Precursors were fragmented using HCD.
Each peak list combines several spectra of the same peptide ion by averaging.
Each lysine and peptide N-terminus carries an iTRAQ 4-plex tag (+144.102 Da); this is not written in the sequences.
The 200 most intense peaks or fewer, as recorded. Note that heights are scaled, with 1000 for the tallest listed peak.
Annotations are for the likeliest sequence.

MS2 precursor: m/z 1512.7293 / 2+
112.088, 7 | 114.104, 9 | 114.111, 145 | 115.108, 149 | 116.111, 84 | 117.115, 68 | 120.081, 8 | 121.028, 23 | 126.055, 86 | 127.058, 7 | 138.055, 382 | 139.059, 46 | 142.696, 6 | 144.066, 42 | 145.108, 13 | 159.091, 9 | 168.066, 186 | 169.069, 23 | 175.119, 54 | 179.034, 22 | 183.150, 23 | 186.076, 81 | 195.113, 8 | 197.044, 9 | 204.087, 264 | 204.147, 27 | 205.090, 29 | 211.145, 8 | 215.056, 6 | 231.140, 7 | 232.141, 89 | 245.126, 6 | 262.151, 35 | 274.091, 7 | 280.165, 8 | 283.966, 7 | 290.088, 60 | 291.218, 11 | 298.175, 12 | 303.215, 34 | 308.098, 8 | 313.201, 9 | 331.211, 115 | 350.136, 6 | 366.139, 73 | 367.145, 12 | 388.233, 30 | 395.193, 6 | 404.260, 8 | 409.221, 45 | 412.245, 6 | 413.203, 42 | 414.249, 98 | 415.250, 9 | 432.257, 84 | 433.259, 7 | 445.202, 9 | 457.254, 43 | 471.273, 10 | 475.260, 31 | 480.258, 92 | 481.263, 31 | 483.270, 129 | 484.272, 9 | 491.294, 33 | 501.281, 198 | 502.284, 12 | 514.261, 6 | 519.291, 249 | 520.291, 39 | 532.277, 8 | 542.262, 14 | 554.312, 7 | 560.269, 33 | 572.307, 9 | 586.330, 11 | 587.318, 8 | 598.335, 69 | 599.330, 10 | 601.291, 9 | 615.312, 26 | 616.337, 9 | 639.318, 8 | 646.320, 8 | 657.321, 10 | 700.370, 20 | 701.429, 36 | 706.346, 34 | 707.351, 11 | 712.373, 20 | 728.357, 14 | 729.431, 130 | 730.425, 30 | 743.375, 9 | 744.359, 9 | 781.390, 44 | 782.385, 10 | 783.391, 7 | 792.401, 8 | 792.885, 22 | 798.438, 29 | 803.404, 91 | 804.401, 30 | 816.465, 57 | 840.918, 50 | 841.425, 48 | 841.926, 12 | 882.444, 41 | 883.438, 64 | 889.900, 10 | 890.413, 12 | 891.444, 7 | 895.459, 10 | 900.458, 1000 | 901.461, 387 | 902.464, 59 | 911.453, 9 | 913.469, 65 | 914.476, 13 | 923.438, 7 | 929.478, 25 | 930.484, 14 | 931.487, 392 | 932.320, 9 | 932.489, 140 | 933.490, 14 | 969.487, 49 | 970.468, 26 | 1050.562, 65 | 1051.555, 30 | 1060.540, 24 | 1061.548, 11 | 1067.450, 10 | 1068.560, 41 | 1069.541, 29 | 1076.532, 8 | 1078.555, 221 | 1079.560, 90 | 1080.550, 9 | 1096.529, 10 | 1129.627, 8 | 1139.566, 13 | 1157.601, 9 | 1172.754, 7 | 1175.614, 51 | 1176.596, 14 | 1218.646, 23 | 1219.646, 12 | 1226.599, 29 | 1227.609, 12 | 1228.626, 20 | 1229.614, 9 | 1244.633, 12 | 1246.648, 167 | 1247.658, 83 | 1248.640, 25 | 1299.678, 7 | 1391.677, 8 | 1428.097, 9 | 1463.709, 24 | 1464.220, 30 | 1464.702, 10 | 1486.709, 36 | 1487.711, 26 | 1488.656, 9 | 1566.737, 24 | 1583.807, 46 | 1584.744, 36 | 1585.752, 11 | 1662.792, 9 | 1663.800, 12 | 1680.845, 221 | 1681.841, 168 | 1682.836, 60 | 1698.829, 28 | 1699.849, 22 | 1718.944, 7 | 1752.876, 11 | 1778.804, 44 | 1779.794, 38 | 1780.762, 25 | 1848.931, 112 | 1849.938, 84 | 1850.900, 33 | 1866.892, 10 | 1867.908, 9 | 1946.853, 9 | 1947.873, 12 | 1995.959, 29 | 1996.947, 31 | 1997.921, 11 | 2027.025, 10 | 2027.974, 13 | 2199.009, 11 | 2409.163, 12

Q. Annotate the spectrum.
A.
- 175.12: y1
- 262.15: y2
- 409.22: y3
- 480.26: y4
- 706.35: y6
- 803.40: y7
- 900.46: y8
- 1067.45: y9
- 1778.80: y16
- 889.90: y16++
- 2409.16: y22
- 232.14: b1
- 331.21: b2
- 432.26: b3
- 519.29: b4
- 616.34: b5
- 729.43: b6
- 816.47: b7
- 931.49: b8
- 1078.56: b9
- 1175.61: b10
- 1246.65: b11
- 245.13: y2-NH3
- 882.44: y8-H2O
- 883.44: y8-NH3
- 969.49: y9-H3PO4
- 1068.56: y10-H3PO4
- 1139.57: y11-H3PO4
- 1226.60: y12-H3PO4
- 1486.71: y14-H3PO4
- 1583.81: y15-H3PO4
- 792.40: y15-H3PO4++
- 1680.85: y16-H3PO4
- 840.92: y16-H3PO4++
- 1848.93: y18-H3PO4
- 313.20: b2-H2O
- 414.25: b3-H2O
- 501.28: b4-H2O
- 598.34: b5-H2O
- 798.44: b7-H2O
- 913.47: b8-H2O
- 1060.54: b9-H2O
- 1157.60: b10-H2O
- 1228.63: b11-H2O
- 2027.03: b19-H3PO4
- 204.15: a1
- 303.22: a2
- 404.26: a3
- 491.29: a4
- 701.43: a6
- 1050.56: a9
- 1218.65: a11
- 183.15: int PI-CO
- 195.11: int PP
- 211.15: int PI
- 280.17: int SPI-H2O
- 298.18: int SPI
- 350.14: int SDF
- 395.19: int PPEA
- 413.20: int PISD
- 445.20: int PPYS
- 542.26: int PPPYS
- 560.27: int PISDF
- 615.31: int PPYSAV
- 639.32: int PPPEAF
- 657.32: int PISDFP
- 112.09: imm. R-NH3
- 120.08: imm. F
- 145.11: cleaved tag
- 114.10: reporter
- 114.11: reporter
- 115.11: reporter
- 116.11: reporter
- 117.12: reporter
- 415.25: b3-H2O isotope
- 433.26: b3 isotope
- 481.26: y4 isotope
- 502.28: b4-H2O isotope
- 520.29: b4 isotope
- 599.33: b5-H2O isotope
- 707.35: y6 isotope
- 730.43: b6 isotope
- 804.40: y7 isotope
- 841.43: y16-H3PO4++ isotope
- 841.93: y16-H3PO4++ 2nd isotope
- 890.41: y16++ isotope
- 901.46: y8 isotope
- 902.46: y8 2nd isotope
- 914.48: b8-H2O isotope
- 932.49: b8 isotope
- 933.49: b8 2nd isotope
- 1051.56: a9 isotope
- 1061.55: b9-H2O isotope
- 1079.56: b9 isotope
- 1080.55: b9 2nd isotope
- 1219.65: a11 isotope
- 1227.61: y12-H3PO4 isotope
- 1229.61: b11-H2O isotope
- 1247.66: b11 isotope
- 1487.71: y14-H3PO4 isotope
- 1681.84: y16-H3PO4 isotope
- 1682.84: y16-H3PO4 2nd isotope
- 1779.79: y16 isotope
- 1849.94: y18-H3PO4 isotope

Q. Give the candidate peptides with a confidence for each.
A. SVTSPISDFPAPPPYSAVS(ph)PPPEAFSR [near certain, 99%]

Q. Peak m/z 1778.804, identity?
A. Peak at m/z 1778.804, assigned y16: the last 16 residues (PPPYSAVSPPPEAFSR), charge 1+.

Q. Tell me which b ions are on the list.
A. b1, b2, b3, b4, b5, b6, b7, b8, b9, b10 and b11.

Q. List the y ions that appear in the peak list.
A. y1, y2, y3, y4, y6, y7, y8, y9, y16 and y22.